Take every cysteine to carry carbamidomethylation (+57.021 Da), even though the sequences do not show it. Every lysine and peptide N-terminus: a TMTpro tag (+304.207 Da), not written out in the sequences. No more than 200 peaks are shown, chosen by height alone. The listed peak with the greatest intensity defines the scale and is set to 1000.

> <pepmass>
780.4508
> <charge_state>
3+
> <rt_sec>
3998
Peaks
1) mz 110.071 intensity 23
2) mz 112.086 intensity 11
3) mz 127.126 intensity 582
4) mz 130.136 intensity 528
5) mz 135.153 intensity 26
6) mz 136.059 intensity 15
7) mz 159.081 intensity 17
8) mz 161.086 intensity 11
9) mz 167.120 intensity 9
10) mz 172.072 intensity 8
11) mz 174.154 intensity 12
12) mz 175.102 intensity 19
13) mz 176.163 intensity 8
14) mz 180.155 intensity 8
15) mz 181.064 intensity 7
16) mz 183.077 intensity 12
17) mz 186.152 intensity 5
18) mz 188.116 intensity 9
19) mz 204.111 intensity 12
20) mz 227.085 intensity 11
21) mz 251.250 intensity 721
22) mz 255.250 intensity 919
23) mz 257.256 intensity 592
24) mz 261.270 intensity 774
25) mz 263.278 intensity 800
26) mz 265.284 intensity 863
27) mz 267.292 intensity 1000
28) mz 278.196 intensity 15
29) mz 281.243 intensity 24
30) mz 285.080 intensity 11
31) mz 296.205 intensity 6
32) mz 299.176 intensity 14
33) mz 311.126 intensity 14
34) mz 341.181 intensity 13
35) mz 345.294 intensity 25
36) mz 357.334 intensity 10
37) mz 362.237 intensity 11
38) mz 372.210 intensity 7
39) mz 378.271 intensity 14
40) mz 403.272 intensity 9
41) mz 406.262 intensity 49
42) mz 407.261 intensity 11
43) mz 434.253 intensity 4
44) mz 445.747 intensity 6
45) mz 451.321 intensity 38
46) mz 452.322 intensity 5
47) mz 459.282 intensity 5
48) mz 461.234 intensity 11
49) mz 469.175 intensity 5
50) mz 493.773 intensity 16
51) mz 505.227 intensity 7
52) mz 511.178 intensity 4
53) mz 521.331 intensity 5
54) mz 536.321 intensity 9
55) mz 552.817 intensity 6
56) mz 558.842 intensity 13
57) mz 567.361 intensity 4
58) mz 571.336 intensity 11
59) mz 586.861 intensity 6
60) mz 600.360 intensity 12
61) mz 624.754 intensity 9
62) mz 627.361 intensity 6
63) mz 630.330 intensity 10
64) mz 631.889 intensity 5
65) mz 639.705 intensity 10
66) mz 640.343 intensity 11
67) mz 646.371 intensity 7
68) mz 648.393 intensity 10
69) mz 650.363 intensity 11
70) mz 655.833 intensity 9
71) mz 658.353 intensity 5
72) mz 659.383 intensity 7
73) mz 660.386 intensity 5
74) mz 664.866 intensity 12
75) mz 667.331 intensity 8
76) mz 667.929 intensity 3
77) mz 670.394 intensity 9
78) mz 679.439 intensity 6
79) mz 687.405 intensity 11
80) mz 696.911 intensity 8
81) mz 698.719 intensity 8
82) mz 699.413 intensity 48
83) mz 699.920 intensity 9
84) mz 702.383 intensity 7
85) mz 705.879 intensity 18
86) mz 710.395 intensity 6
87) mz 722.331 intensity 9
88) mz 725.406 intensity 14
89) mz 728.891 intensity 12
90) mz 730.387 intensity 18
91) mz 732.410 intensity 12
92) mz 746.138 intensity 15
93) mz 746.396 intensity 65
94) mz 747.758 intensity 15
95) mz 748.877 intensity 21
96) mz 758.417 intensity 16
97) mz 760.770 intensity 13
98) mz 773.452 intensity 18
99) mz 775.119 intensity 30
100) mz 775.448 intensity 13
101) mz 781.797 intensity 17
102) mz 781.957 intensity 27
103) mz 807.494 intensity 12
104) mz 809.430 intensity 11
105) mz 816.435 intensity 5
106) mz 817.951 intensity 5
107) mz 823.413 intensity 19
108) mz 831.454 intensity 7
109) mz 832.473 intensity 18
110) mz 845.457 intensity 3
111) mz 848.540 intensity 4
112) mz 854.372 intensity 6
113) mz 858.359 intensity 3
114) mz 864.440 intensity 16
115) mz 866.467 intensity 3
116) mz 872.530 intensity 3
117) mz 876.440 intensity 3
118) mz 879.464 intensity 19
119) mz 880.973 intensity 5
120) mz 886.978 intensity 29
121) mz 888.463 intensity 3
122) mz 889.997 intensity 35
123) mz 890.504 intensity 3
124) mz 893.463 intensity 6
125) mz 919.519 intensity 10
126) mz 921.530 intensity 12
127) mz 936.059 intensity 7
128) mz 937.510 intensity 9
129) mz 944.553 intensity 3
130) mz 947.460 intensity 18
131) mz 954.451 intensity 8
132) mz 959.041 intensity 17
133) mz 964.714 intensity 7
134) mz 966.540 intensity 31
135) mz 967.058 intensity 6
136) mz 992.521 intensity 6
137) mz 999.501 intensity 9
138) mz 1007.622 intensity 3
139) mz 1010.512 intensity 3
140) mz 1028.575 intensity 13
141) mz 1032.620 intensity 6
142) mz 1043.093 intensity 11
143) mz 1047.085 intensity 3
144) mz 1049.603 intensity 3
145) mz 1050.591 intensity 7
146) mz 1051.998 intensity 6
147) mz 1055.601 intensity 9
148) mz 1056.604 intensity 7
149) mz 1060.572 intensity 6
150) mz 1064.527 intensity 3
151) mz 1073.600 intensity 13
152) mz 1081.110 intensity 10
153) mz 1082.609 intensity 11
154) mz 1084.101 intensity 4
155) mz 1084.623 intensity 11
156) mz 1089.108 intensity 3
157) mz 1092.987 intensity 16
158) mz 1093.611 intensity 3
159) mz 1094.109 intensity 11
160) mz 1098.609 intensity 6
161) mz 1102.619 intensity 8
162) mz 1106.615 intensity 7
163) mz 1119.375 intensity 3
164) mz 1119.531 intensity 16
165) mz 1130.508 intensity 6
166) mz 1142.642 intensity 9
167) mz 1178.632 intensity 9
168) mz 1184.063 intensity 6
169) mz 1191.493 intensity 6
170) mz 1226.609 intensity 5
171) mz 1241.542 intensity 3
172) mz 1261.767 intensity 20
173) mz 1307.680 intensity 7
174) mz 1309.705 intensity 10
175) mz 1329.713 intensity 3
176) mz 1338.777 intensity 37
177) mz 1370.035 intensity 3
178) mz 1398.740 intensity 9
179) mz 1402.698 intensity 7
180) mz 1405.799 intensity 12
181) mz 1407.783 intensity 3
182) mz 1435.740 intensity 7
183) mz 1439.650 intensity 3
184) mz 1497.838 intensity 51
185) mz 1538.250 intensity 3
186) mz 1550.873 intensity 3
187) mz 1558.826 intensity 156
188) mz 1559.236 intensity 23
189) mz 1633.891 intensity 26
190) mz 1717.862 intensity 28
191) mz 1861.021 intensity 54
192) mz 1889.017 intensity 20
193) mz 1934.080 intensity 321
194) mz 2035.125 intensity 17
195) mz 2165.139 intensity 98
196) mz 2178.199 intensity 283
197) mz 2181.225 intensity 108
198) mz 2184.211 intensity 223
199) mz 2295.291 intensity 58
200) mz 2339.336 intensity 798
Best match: TPPKEEQNENIK
Certainty: fairly high, 90%
Mods: only the fixed ones
Mass error: -0.4 ppm
Share of listed intensity explained: 23%
Taxon: Cricetulus griseus
Measured neutral mass: 2338.331 Da
Order taken from the database: none
Peak labels:
reporter ion	127.126
reporter ion	130.136
reporter ion	135.153
a1	378.271
b1	406.262
y1	451.321
y1 iso1	452.322
b3	600.360
b8-NH3++	758.417
y4	807.494
b9++	831.454
b10-H2O++	879.464
b10++	888.463
y5	921.530
y11-NH3++	959.041
y6	1049.603
y7	1178.632
y8	1307.680
a11	1861.021
b11	1889.017
y11	1934.080
precursor	2339.336

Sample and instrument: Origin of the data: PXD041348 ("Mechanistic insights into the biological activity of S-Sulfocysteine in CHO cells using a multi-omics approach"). In terms of species, the sample is from Cricetulus griseus. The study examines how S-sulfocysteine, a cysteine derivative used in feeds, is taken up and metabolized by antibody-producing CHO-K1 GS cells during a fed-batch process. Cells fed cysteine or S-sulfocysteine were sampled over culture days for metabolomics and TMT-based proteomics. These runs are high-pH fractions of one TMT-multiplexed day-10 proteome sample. Recorded for this sample: run type: fraction series; strain: CHO-K1 GS; material: cells; extract: tryptic peptides, high pH reversed-phase fraction; fraction: fraction 3. Digestion enzyme: trypsin. Mass spectrometer used: timsTOF Pro.